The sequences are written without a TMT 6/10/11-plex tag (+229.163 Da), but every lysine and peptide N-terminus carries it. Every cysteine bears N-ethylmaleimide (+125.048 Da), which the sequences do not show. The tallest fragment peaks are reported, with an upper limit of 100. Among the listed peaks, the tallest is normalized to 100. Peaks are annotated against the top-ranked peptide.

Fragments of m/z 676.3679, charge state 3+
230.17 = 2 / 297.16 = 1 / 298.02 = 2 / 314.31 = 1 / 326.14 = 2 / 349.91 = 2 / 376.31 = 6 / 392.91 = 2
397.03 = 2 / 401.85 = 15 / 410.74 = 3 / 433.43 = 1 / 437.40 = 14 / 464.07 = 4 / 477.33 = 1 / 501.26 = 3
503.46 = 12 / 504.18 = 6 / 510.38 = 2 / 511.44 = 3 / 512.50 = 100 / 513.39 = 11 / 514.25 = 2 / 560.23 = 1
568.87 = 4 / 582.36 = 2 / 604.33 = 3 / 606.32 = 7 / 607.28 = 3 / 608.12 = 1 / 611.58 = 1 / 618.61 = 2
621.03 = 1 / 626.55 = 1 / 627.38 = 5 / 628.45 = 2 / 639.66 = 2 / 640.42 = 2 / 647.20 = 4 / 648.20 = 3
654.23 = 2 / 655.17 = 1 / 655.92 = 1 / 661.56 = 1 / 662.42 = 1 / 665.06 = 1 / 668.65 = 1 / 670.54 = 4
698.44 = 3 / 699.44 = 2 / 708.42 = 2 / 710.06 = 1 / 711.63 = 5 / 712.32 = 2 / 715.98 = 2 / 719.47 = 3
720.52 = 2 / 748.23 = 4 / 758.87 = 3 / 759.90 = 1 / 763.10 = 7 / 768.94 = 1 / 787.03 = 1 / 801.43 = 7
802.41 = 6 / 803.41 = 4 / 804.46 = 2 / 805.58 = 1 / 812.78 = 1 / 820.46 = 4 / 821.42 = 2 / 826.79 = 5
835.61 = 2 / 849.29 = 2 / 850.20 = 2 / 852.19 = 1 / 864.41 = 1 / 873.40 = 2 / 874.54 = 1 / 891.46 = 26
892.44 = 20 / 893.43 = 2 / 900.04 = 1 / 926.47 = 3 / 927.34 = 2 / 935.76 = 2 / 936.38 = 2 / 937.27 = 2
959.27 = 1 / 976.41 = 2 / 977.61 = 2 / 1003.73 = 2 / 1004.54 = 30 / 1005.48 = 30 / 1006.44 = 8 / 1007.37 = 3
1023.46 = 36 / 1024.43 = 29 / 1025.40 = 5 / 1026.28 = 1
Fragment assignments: y(1) +K (376.31); y(3) +NH (627.38); y(4) +A (698.44); y(5) +C (926.47); y(6) +P (1023.46); y(6)++ (512.50); y(7)++ +I (568.87); y(8)++ +A (604.33); y(10)++ +LT (711.63); b(3) +NFD (606.32); b(4) +L (719.47); b(5) +T (820.46); b(6) +A (891.46); b(7) +I (1004.54); b(6)-H2O++ (437.40); b(3) M+1 (607.28); y(3) M+1 (628.45); b(5) M+1 (821.42); y(5) M+1 (927.34); y(6) M+1 (1024.43)
Leading candidate: NFDLTAIPCANHK
Reliability: 99%
Modifications: only the fixed ones; Elemental formula: C85[13C]8H145N21[15N]2O25S; Calculated mass: 2026.0712 Da; Precursor mass error: +5.3 ppm; Matched intensity: 52%; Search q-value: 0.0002; Protein match: Acetyl-CoA carboxylase 1 (Acaca, Q5SWU9); Species: Mus musculus; Order taken from the database: N1-D3, N11-H12

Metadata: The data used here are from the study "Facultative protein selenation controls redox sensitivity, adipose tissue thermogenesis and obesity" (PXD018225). The sample material stems from Mus musculus. Cleavage enzyme: trypsin. Instrument and fragmentation method: LTQ Orbitrap Velos, CID. MS2 resolution: low (0.5 m/z tolerance).